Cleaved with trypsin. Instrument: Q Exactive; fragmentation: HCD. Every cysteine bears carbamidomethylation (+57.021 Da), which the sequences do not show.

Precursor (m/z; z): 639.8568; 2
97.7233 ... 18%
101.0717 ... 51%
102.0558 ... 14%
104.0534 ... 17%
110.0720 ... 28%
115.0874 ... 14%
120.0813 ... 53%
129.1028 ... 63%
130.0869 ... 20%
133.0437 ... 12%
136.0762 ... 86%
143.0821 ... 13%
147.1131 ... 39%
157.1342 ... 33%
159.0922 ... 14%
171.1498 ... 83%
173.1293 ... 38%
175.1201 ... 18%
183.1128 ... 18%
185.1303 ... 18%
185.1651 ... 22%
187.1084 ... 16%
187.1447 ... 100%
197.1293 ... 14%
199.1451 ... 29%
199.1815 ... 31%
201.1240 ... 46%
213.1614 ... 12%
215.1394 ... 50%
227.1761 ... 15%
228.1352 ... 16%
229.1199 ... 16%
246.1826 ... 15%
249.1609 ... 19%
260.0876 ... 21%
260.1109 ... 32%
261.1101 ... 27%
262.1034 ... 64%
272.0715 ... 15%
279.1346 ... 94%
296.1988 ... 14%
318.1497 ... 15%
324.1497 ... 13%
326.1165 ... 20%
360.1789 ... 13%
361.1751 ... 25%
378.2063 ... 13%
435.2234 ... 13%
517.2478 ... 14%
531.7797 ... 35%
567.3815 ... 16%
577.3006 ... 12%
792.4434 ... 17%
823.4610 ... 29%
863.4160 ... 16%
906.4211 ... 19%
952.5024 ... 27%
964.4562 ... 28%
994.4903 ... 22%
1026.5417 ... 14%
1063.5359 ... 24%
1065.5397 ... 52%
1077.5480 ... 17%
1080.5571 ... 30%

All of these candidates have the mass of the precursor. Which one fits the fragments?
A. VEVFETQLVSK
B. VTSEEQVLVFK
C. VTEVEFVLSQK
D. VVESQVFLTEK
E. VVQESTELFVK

Candidate E. b and y ions matched to peaks: 2 for A, 2 for B, 2 for C, 3 for D and 6 for E.

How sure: very strong
Annotated peaks:
101.0717 immonium Q
102.0558 immonium E
120.0813 immonium F
129.1028 y1-H2O
130.0869 y1-NH3
147.1131 y1
171.1498 a2
199.1451 b2
246.1826 y2
531.7797 y9-H2O²⁺
823.4610 y7
952.5024 y8
1063.5359 y9-NH3
1080.5571 y9